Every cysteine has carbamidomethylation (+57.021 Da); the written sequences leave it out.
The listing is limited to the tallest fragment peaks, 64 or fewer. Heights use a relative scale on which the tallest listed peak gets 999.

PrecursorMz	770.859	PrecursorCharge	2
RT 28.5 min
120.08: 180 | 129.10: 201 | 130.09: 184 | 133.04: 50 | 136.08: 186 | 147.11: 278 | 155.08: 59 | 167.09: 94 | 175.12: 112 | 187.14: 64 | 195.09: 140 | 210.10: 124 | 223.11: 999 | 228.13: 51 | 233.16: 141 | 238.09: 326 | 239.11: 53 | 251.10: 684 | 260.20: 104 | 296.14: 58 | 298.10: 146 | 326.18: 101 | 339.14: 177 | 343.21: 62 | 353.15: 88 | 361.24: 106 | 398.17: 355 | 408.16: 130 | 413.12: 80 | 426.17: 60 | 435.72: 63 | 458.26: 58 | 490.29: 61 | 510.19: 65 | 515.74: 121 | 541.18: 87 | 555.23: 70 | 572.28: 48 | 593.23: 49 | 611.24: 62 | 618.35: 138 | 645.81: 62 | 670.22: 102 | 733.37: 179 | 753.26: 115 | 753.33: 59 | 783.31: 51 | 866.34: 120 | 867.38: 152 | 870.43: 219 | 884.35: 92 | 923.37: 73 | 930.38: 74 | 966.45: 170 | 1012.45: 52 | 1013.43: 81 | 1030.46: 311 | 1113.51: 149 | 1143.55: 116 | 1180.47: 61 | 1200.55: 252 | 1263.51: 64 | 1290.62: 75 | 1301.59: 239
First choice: SYFICHDQETIK
Certainty: secure
Mods: only the fixed ones; Theoretical neutral mass: 1539.7028 Da; Intensity explained: 60%; Cleavages seen: 10 of 11; Source protein: Phosphopentomutase (PGM2, Q96G03); Neutral mass: 1539.703 Da; Order not fixed by the main ion series: S1-Y2
Peaks accounted for: [(120.08, "imm(F)"), (129.10, "y1-H2O"), (130.09, "y1-NH3"), (133.04, "imm(C(cam))"), (136.08, "imm(Y)"), (147.11, "y1"), (223.11, "a2"), (251.10, "b2"), (260.20, "y2"), (298.10, "internal CH"), (361.24, "y3"), (398.17, "b3"), (413.12, "internal CHD"), (435.72, "y7 2+"), (490.29, "y4"), (510.19, "internal HDQE"), (515.74, "y8 2+"), (541.18, "internal CHDQ"), (572.28, "y9 2+"), (618.35, "y5"), (645.81, "y10 2+"), (733.37, "y6"), (870.43, "y7"), (923.37, "b7"), (1012.45, "y8-H2O"), (1013.43, "y8-NH3"), (1030.46, "y8"), (1143.55, "y9"), (1180.47, "b9"), (1263.51, "b10-H2O"), (1290.62, "y10")]

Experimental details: organism=Homo sapiens. The fragmentation method was HCD.